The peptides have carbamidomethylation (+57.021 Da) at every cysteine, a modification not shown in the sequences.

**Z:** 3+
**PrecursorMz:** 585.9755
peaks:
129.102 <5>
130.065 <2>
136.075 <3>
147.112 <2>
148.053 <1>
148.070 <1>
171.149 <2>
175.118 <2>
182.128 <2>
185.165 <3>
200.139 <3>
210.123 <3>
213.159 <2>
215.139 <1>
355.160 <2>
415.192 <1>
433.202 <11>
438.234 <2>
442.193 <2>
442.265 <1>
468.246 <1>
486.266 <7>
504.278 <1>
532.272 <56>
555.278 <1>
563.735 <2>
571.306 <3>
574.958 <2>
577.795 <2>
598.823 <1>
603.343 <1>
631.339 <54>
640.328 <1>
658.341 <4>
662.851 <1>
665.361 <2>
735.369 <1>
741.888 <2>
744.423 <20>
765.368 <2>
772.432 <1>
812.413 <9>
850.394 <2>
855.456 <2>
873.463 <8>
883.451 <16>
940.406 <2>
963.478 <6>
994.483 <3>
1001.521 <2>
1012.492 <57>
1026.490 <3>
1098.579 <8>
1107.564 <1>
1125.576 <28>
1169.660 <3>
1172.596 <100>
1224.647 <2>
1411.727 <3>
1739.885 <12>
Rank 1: AKIEESPGAELVVT(+27.99)ER
Confidence: 0.85
Mods: formylation on T14; Intensity explained: 62%; Residues the ladder does not order: A1-K2, I3-E4, T14-E15
Fragment assignments: 175.118 [y1+]; 433.202 [y3+]; 532.272 [y4+]; 631.339 [y5+]; 744.423 [y6+]; 873.463 [y7+]; 1001.521 [y9+]; 1098.579 [y10+]; 200.139 [b2+]; 442.265 [b4+]; 571.306 [b5+]; 658.341 [b6+]; 812.413 [b8+]; 883.451 [b9+]; 1012.492 [b10+]; 1125.576 [b11+]; 1224.647 [b12+]; 415.192 [y3-H2O+]; 855.456 [y7-H2O+]; 182.128 [b2-H2O+]; 640.328 [b6-H2O+]; 994.483 [b10-H2O+]; 1107.564 [b11-H2O+]; 185.165 [internal LV-CO]; 213.159 [internal LV]; 355.160 [internal PGAE]; 468.246 [internal PGAEL]

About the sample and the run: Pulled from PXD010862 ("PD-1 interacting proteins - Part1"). The sample was taken from Mus musculus. Sample conditions: material: CD4+ effector T cells; extract: Strep-Tactin affinity purification of PD-1 complexes. The enzyme used for digestion was trypsin. The data come from Orbitrap Fusion Lumos. Processing: isotope clusters collapsed and converted to charge 1; other peaks left as measured.